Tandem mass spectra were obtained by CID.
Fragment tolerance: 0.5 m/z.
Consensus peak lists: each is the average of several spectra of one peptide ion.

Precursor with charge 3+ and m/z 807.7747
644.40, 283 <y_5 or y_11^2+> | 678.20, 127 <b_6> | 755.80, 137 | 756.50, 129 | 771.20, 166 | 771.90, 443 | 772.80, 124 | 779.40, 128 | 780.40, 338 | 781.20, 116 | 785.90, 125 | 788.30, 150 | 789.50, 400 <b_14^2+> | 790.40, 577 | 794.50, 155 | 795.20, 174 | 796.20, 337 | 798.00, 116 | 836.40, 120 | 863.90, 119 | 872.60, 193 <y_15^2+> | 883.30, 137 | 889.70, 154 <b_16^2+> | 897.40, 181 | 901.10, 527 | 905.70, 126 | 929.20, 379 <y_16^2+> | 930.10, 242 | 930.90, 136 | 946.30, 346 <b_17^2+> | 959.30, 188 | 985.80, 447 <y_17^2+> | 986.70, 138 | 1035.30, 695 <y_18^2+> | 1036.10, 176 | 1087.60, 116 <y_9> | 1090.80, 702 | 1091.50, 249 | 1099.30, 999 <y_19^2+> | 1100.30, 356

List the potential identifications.
  SHQVLLQSQLAEKDTVIENLR (prob. 0.99)

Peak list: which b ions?
b6, b14, b16 and b17.

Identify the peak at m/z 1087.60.
Peak m/z 1087.60 -> y_9: the last 9 residues (KDTVIENLR), charge 1+.